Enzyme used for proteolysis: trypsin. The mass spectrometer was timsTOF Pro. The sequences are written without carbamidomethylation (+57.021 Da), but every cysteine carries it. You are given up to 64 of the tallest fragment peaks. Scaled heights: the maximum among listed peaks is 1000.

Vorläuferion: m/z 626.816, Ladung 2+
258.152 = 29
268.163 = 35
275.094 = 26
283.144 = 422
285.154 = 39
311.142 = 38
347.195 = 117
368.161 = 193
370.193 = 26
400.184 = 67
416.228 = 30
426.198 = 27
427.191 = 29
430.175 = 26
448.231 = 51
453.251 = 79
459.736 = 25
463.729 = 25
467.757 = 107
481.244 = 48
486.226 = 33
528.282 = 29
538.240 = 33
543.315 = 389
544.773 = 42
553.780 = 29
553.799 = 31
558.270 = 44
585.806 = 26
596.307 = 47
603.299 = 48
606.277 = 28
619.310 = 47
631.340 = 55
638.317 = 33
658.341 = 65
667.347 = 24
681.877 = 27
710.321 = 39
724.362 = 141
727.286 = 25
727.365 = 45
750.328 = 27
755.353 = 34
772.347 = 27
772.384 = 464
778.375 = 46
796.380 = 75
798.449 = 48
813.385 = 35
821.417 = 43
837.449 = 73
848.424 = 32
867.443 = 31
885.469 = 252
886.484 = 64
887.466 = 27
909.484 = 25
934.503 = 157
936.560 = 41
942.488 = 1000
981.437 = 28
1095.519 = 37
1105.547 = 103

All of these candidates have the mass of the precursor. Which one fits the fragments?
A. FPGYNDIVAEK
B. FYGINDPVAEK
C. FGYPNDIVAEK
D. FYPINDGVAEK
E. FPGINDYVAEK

Choose B, FYGINDPVAEK.

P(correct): 99%
Annotation: 942.488 [y9], 772.384 [y7], 283.144 [a2], 543.315 [y5], 885.469 [y8], 368.161 [b3], 347.195 [y3], 1105.547 [y10], 453.251 [a4], 400.184 [GIND internal], 658.341 [y6], 481.244 [b4], 544.773 [y10-NH3++], 710.321 [b6], 285.154 [GIN internal], 311.142 [b2], 268.163 [PVA internal], 755.353 [y7-NH3], 426.198 [NDPV internal]